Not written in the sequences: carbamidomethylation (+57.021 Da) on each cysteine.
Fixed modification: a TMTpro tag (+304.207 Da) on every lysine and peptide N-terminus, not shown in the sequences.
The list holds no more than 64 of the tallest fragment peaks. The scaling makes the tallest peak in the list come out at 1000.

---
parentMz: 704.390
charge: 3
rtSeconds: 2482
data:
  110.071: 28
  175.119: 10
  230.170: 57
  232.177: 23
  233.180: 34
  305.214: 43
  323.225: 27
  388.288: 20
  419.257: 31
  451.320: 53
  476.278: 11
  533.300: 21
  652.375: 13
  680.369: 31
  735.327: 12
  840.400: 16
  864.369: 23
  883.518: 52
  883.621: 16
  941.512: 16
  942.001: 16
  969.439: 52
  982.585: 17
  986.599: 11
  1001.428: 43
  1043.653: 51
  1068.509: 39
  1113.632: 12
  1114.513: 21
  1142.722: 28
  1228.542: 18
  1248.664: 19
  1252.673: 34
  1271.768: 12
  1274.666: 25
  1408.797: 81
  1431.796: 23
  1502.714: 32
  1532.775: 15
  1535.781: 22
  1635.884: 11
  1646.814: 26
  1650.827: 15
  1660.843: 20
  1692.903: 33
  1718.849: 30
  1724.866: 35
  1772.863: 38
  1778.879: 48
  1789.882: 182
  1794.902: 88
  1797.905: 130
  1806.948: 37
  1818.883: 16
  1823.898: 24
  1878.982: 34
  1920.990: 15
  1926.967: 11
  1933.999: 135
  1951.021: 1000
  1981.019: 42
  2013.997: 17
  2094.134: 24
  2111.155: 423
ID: NGGFCEVCKK (highly likely)
PTMs: only the fixed ones
Theoretical neutral mass: 2110.1485 Da
Cleavages seen: 9 of 9
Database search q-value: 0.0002
Species: Rattus norvegicus
Neutral mass: 2110.148 Da
Peak assignments: 305.214 is tag ion | 419.257 is b1 | 451.320 is y1 | 476.278 is b2 | 533.300 is b3 | 652.375 is a4 | 680.369 is b4 | 840.400 is b5 | 883.621 is y2 | 969.439 is b6 | 1043.653 is y3 | 1068.509 is b7 | 1142.722 is y4 | 1228.542 is b8 | 1271.768 is y5 | 1431.796 is y6 | 1635.884 is y8 | 1660.843 is b9 | 1692.903 is y9 | 2111.155 is parent

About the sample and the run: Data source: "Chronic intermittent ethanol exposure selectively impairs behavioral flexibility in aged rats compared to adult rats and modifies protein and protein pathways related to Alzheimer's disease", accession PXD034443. Origin (species): Rattus norvegicus. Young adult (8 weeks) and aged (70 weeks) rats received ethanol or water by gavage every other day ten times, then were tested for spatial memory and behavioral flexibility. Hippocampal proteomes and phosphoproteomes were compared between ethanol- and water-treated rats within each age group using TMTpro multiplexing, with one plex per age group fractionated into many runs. Conditions of this sample: material: hippocampus; time: aged (70 weeks old at start); tmt mix: ethanol gavage and water gavage rats; fraction: 10. The proteins underwent trypsin digestion. These spectra were measured on Q Exactive HF.